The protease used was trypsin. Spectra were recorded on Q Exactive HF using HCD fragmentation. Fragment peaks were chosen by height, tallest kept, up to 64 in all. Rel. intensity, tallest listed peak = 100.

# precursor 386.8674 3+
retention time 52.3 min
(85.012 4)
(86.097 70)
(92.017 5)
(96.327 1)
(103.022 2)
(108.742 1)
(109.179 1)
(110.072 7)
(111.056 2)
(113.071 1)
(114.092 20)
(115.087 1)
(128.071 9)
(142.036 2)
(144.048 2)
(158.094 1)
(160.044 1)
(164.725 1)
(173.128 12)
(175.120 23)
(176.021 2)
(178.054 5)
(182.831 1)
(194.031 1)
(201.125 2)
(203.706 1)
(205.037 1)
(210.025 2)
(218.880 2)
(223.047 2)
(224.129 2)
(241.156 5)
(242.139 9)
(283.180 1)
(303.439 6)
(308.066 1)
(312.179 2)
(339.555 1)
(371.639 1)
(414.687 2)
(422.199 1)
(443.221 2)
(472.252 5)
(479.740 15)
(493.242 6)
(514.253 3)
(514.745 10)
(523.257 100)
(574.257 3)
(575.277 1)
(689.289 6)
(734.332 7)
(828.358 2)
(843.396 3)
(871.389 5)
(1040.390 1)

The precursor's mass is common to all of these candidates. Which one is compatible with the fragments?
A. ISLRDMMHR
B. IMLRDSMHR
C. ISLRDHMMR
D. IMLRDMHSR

Option A, ISLRDMMHR. Tally of matched b and y ions: 8 for A, 4 for B, 6 for C and 2 for D.

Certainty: 99%
Fragment annotation:
* 86.097 = imm. L/I
* 110.072 = imm. H
* 158.094 = y1-NH3
* 173.128 = a2
* 175.120 = y1
* 201.125 = b2
* 312.179 = y2
* 414.687 = y6-NH3²⁺
* 443.221 = y3
* 472.252 = internal SLRD
* 479.740 = y7²⁺
* 514.253 = y8-H2O²⁺
* 514.745 = y8-NH3²⁺
* 523.257 = y8²⁺
* 574.257 = y4
* 689.289 = y5
* 828.358 = y6-NH3